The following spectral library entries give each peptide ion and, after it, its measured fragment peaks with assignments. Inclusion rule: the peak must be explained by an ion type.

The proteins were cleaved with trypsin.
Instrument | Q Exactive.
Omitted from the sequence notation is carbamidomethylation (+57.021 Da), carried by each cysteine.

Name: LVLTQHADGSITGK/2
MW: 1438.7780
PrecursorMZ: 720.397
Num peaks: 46
101.071 9 imm(Q)
110.072 30 imm(H)
129.102 50 y1-H2O
130.086 23 y1-NH3
147.113 32 y1
159.076 5 internal TG
181.108 4 internal HA-CO
185.165 100 a2
186.124 16 y2-H2O
187.108 5 y2-NH3
187.144 10 internal LT-CO
197.129 7 internal LT-H2O
204.134 50 y2
209.103 11 internal HA
213.160 83 b2
215.139 12 internal LT
230.114 8 internal TQ
287.171 5 y3-H2O
305.182 48 y3
324.130 7 internal HAD
325.187 5 internal LTQ-H2O
326.245 9 b3
343.197 4 internal LTQ
367.172 6 internal TQH
409.279 5 b4-H2O
418.266 5 y4
427.291 4 b4
443.224 10 y9^2
480.258 5 internal LTQH
498.249 4 y10-H2O^2
498.741 8 y10-NH3^2
557.779 5 y11^2
562.320 16 y6
664.413 5 a6
677.346 14 y7
692.410 5 b6
748.384 30 y8
763.442 4 b7
867.427 4 y9-H2O
885.441 26 y9
996.468 5 y10-NH3
1004.514 7 b10-H2O
1013.500 4 y10
1022.523 4 b10
1114.547 8 y11
1227.634 7 y12
Conf.: 99%

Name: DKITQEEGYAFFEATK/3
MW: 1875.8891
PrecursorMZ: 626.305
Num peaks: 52
101.072 4 imm(Q)
102.056 24 imm(E)
120.081 81 imm(F)
129.103 27 y1-H2O
130.087 7 y1-NH3
136.076 100 imm(Y)
147.113 14 y1
173.092 4 internal AT
187.072 4 internal EG
191.118 11 internal AF-CO
193.098 16 internal GY-CO
201.088 2 internal EA
207.113 5 internal YA-CO
215.140 2 internal IT
219.113 7 internal AF
221.093 5 internal GY
226.119 10 b2-H2O
230.114 8 internal TQ
230.150 5 y2-H2O
235.108 2 internal YA
241.082 10 internal EE-H2O
244.130 10 b2
248.161 17 y2
249.124 5 internal FE-CO
258.109 4 internal QE
259.093 3 internal EE
267.150 13 internal FF-CO
277.119 14 internal FE
292.130 5 internal GYA
295.145 10 internal FF
301.188 3 y3-H2O
316.115 2 internal EEG
319.198 20 y3
339.203 5 b3-H2O
348.156 8 internal FEA
357.214 6 b3
359.157 3 internal TQE
366.182 3 internal AFF
424.187 5 internal FFE
430.231 6 y4-H2O
440.252 3 b4-H2O
448.241 13 y4
458.262 5 b4
495.225 4 internal AFFE
569.293 2 b5-NH3
586.322 3 b5
595.310 22 y5
715.363 3 b6
742.378 20 y6
813.415 15 y7
901.428 6 b8
1033.499 3 y9
Conf.: 99%

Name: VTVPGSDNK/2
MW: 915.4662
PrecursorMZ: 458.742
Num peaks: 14
129.103 44 y1-H2O
147.113 19 y1
155.082 13 internal PG
173.129 52 a2
183.113 100 b2-H2O
201.124 39 b2
261.156 33 y2
282.182 11 b3-H2O
309.149 20 y6^2
357.141 45 internal PGSD
463.215 10 y4
520.237 19 y5
617.290 67 y6
716.358 13 y7
Conf.: 99%

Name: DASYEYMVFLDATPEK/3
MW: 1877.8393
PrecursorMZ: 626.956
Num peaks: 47
102.055 4 imm(E)
104.053 17 imm(M)
120.081 100 imm(F)
129.102 9 y1-H2O
130.087 6 y1-NH3
136.076 39 imm(Y)
147.113 16 y1
159.077 35 a2
187.072 16 b2
199.108 13 internal TP
223.108 26 internal SY-CO
227.103 21 internal PE
229.119 6 y4-NH3^2
233.165 13 internal FL-CO
251.103 10 internal SY
256.093 7 b3-H2O
258.145 9 y2-H2O
261.160 4 internal FL
265.118 8 internal YE-CO
267.116 4 internal YM-CO
270.109 3 internal DAT-H2O
274.103 6 b3
276.156 7 y2
288.119 3 internal DAT
293.114 15 internal YE
295.112 5 internal YM
300.156 3 internal LDA
310.141 2 internal TPE-H2O
328.150 2 internal TPE
355.197 5 y3-H2O
362.135 6 internal SYE-H2O
373.209 66 y3
376.187 7 internal FLD
380.146 8 internal SYE
419.157 5 b4-H2O
456.176 5 internal YEY
474.256 9 y4
527.283 5 y5-H2O
545.294 7 y5
548.199 3 b5-H2O
566.211 4 b5
642.312 3 y6-H2O
660.321 16 y6
711.262 3 b6-H2O
729.271 3 b6
773.404 11 y7
920.474 7 y8
Conf.: 99%